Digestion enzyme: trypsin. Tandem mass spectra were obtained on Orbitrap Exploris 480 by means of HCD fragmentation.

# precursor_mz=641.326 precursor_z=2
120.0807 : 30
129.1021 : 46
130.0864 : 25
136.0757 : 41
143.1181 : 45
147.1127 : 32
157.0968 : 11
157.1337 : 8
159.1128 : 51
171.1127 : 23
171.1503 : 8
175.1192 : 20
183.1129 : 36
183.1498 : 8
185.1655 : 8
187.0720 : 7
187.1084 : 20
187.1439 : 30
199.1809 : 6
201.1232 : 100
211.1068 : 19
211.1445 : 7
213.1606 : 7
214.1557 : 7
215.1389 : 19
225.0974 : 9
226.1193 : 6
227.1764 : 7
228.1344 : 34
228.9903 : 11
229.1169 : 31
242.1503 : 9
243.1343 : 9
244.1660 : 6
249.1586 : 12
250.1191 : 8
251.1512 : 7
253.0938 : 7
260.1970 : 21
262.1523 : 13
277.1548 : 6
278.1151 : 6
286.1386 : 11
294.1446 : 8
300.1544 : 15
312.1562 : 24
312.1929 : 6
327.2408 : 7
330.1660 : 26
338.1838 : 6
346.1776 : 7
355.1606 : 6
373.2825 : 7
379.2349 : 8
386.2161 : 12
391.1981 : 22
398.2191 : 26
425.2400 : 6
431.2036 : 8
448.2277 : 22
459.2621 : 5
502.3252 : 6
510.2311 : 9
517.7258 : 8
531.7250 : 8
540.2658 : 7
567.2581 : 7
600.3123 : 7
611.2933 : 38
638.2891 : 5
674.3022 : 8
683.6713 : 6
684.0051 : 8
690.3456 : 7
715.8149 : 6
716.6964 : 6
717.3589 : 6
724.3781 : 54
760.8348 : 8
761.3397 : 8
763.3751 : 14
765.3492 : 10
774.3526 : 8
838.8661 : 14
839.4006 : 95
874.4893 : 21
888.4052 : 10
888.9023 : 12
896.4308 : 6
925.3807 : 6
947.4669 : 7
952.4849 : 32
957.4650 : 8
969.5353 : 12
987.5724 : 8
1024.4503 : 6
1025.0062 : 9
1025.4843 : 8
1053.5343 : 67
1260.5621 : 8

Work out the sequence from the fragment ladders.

The 2+ precursor ion, m/z 641.326, has neutral mass 1280.637 Da.

Beginning at water plus a proton (19.018), read the y ions from the C-terminus:
y1 175.1192: +156.1014 = R
y2 262.1523: +87.0331 = S
y3 448.2277: +186.0754 = W
y4 611.2933: +163.0656 = Y
y5 724.3781: +113.0848 = L/I
y6 839.4006: +115.0225 = D
y7 952.4849: +113.0843 = L/I
y8 1053.5343: +101.0494 = T
Beyond the last y ion, up to the whole peptide (MH+): 228.11 = possibly D + L/I, or E + V, or M + P

The b series goes from the N-terminus, and its starting value is a proton (1.007):
b2 229.1169: +228.1096 = possibly D + L/I, or E + V, or M + P
b3 330.1660: +101.0491 = T

These steps get as far as (228.1096 Da)TLDLYWSR, leaving the gaps open. L stands for leucine or isoleucine, which have the same mass.

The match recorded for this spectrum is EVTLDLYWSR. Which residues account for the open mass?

228.1096: EV, 228.111 by calculation
The whole peptide comes to 1280.640 Da, against 1280.637 measured.

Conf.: high
Assigned peaks:
  175.1192 y1
  262.1523 y2
  448.2277 y3
  611.2933 y4
  724.3781 y5
  839.4006 y6
  952.4849 y7
  1053.5343 y8
  229.1169 b2
  330.1660 b3
  431.2036 y3-NH3
  211.1068 b2-H2O
  312.1562 b3-H2O
  425.2400 b4-H2O
  540.2658 b5-H2O
  201.1232 a2
  136.0757 Y immonium